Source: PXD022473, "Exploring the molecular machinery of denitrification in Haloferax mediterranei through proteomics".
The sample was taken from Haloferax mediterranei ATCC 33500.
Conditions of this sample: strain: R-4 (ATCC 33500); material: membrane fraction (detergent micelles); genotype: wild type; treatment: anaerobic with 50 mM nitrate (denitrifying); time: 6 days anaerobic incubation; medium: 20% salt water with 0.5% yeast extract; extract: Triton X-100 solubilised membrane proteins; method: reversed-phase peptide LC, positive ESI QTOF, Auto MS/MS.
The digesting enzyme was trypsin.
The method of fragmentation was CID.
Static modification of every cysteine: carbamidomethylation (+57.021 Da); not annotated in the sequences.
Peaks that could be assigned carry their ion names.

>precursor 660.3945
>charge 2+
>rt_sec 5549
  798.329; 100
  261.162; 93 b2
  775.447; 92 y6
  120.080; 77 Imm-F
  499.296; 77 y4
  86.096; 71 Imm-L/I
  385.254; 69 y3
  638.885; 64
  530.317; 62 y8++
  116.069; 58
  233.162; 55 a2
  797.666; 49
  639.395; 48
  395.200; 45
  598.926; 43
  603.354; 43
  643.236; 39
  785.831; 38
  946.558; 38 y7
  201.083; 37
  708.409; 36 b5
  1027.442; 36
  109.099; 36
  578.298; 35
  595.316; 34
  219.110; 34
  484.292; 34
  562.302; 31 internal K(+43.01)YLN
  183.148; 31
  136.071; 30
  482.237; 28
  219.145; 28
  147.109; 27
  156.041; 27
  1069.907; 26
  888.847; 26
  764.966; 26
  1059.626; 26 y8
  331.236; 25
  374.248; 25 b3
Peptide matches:
  LFIK(+43.01)YLNPLR, 0.90
PTMs: carbamylation on K4
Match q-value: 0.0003
Protein: ABC transporter permease (nosY, I3R8X4)
Position in protein: 228-237
Measured neutral mass: 1318.774 Da